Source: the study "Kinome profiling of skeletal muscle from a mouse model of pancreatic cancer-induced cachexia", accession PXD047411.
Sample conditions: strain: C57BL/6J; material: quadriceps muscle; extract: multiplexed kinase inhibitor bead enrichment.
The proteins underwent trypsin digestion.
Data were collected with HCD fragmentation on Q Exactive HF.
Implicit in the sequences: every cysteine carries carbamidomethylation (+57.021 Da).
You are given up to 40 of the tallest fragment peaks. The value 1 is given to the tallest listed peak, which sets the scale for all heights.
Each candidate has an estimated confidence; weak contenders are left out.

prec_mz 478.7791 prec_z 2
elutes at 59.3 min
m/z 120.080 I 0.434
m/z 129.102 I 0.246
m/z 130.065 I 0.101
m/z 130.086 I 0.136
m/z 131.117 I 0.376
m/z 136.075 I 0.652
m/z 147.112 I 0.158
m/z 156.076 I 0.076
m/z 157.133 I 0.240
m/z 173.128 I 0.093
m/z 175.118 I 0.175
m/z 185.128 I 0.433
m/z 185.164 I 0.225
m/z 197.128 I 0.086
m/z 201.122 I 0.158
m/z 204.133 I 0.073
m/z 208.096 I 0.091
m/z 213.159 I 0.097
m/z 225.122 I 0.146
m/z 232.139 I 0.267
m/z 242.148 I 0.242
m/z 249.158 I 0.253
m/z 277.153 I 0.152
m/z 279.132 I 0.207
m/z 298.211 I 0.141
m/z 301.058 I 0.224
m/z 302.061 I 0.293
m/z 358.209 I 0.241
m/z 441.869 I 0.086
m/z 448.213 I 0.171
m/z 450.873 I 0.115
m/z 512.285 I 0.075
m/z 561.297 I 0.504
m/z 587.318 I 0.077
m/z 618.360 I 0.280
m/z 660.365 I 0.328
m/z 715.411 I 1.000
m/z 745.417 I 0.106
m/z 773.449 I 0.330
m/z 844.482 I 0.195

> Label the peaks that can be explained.
120.080: imm. F, 129.102: y1-H2O, 130.086: y1-NH3, 147.112: y1, 204.133: y2, 225.122: b2-NH3, 242.148: b2, 358.209: y7++, 512.285: int(PPLGF), 618.360: y6, 715.411: y7

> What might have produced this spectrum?
IQPPLGFGK, 98%